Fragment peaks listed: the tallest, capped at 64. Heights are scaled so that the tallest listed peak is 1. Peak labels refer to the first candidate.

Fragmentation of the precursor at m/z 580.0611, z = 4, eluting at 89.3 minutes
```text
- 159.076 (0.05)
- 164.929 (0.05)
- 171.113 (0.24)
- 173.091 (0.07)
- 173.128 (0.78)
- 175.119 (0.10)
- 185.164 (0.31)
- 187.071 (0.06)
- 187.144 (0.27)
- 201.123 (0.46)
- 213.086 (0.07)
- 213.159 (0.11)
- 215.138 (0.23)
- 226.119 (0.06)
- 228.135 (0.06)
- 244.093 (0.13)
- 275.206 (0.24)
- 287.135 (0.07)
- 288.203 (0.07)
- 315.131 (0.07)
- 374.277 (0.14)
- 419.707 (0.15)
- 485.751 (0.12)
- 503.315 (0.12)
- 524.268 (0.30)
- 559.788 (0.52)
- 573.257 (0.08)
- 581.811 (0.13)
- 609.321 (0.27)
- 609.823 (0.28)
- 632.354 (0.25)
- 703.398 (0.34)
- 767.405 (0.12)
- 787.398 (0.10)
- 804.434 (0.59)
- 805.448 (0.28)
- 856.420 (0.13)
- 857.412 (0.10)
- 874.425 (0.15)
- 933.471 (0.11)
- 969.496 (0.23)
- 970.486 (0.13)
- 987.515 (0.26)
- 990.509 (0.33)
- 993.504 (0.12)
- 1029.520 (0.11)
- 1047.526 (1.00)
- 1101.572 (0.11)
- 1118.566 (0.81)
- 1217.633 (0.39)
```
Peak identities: nothing assigned
Proposed sequence: no peptide assigned

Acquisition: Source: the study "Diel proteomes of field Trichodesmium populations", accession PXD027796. Recorded for this sample: organism: Trichodesmium; material: colonies of mixed morphology; setting: open ocean surface, subtropical Atlantic; extract: SDS protein extract, tryptic digest. Digestion was done with trypsin. Spectra from Q Exactive HF.